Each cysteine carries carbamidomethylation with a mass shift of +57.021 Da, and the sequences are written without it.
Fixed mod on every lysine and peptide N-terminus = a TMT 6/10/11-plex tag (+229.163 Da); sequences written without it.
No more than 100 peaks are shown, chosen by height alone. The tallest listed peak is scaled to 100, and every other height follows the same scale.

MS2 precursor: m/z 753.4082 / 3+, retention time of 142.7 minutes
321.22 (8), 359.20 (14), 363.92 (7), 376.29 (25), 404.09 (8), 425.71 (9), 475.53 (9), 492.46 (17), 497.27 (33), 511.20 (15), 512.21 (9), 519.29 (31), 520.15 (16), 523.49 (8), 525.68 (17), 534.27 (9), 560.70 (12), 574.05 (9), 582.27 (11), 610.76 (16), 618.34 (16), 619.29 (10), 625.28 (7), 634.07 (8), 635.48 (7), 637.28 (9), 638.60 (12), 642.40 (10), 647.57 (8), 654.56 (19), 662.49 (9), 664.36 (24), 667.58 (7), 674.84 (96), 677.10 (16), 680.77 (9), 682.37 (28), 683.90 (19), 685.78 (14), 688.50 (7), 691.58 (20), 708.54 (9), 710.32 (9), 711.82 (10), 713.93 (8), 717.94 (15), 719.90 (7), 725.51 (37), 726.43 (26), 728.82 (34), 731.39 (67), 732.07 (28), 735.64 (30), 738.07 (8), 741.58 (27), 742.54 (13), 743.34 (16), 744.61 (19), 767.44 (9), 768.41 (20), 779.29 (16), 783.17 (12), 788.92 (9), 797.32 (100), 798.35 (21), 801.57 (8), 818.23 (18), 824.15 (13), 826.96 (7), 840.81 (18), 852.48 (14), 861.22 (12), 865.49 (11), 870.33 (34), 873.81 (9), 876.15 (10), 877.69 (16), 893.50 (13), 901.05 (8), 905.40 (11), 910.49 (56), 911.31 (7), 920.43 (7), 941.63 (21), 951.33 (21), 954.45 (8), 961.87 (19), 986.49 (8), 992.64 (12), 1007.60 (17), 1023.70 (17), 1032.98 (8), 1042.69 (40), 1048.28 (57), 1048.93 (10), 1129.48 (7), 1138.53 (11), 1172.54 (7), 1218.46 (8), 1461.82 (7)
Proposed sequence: DPVLAPAVGADLLDYCLAR 99%
Modified residues: only the fixed ones | Precursor error: +2.1 ppm | Cleavages seen: 11 of 18 | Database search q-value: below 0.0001 | Protein: Nucleolar pre-ribosomal-associated protein 1 (URB1, O60287) | Stretches of unproven order: D1-L4, P6-V8, G9-A10, L17-A18
What each peak is:
359.20	y3
519.29	y4
618.34	b11^2
634.07	y11^2
654.56	b4
664.36	y5-18
674.84	b12^2
682.37	y5
725.51	b5
731.39	b13^2
767.44	y14^2
788.92	b14^2
797.32	y6
798.35	y6 isotope
870.33	b15^2
893.50	b7 or y7-17
910.49	y7
911.31	y7 isotope
941.63	b16-18^2
992.64	b8
1023.70	y8
1042.69	b18^2
1138.53	y9
1461.82	b13

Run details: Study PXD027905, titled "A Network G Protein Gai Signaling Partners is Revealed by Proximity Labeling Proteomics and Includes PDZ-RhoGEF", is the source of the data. Taxonomy: Homo sapiens. The digest was prepared with trypsin. The fragmentation method was CID, and the measurements were made on Orbitrap Fusion. Fragment masses are of low resolution, good to about 0.5 m/z.